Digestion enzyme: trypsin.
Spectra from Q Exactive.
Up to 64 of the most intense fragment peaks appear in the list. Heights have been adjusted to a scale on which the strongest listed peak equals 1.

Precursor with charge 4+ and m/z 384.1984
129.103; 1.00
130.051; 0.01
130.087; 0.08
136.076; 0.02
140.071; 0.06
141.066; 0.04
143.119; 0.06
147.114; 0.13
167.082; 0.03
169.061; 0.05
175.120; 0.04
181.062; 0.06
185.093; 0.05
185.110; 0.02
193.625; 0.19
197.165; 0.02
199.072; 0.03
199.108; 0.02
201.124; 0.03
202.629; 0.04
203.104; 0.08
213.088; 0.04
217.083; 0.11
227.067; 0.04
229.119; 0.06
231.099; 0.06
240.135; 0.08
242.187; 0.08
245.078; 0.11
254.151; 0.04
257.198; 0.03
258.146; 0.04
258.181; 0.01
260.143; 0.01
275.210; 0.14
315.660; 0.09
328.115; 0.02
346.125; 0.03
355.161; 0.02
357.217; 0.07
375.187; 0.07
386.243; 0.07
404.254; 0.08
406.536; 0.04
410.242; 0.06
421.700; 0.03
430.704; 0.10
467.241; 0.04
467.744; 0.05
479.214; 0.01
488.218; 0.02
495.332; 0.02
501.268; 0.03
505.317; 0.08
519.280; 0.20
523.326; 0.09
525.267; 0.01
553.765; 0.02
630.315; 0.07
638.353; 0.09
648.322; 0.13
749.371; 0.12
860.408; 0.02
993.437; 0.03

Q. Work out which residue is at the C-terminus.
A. It is lysine (K).

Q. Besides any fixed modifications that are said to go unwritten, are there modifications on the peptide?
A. Modifications to report: none.

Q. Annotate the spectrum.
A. y1 147.114, y2 275.210, y3 404.254, y3²⁺ 202.629, y4 519.280, y4²⁺ 260.143, y5 648.322, y6 749.371, y6²⁺ 375.187, y8 993.437, y9²⁺ 553.765, y1-H2O 129.103, y1-NH3 130.087, y2-H2O 257.198, y2-NH3 258.181, y3-H2O 386.243, y3-H2O²⁺ 193.625, y4-H2O 501.268, y5-H2O 630.315, y5-H2O²⁺ 315.660, y7-H2O 860.408, y7-H2O²⁺ 430.704, y8-H2O²⁺ 488.218, b2-H2O 169.061, b4-H2O 410.242, b5-H2O 523.326, b6-H2O 638.353, internal-LD-CO 201.124, internal-ET-CO 203.104, internal-ET-H2O 213.088, internal-DE-CO 217.083, internal-DE-H2O 227.067, internal-LD 229.119, internal-ET 231.099, internal-EK-H2O 240.135, internal-LK 242.187, internal-DE 245.078, internal-EK 258.146, internal-DET-H2O 328.115, internal-DET 346.125, internal-KLD 357.217

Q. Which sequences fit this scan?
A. EGLKLDETEDEKK
Est. probability: 0.99

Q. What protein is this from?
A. Heat shock protein 90-2 (HSP90-2, P55737), residues 518 to 530 (shared; other genes: 7).